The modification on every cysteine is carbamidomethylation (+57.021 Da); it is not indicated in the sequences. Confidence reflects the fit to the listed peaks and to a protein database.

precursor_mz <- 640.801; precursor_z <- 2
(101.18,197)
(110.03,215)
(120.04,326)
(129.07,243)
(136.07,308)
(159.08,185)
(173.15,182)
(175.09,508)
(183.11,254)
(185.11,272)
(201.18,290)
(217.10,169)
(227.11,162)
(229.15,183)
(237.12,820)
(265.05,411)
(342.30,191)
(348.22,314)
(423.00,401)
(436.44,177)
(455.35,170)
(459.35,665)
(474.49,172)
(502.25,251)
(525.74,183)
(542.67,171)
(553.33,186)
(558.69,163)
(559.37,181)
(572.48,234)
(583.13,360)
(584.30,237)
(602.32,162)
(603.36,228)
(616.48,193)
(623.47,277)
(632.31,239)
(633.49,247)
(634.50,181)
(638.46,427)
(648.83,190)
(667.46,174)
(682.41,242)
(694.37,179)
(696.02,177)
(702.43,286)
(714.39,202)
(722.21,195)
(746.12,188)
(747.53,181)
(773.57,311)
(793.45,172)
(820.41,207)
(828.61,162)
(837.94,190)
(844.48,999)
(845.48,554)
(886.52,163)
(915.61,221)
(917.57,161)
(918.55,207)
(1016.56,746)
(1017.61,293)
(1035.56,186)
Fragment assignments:
175.09	y1
584.30	y4
747.53	y5
844.48	y6
423.00	y6++
915.61	y7
1016.56	y8
265.05	b2
348.22	b3-H2O
237.12	a2
120.04	imm F
136.07	imm Y
845.48	y6 isotope
1017.61	y8 isotope
Proposed sequence: TYTAPYFFDR
Est. probability: 99%
Competing matches: none
Theoretical neutral mass: 1279.5873 Da; Matched intensity: 36%; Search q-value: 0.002; Protein match: Transmembrane protein (TGME49_205360, S8GDT3); Protein's organism: Toxoplasma gondii; Neutral mass: 1279.587 Da

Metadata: Source organism: Toxoplasma gondii. Cryo-EM structures of the Toxoplasma gondii conoid complexes were determined and conoid proteins identified. Proteomics of isolated conoid preparations (gel-separated, pooled sections) supported protein identification; a single run is deposited. Proteolysis: trypsin. The experiment used Orbitrap Eclipse as its mass spectrometer. MS2 resolution: low (0.5 m/z tolerance).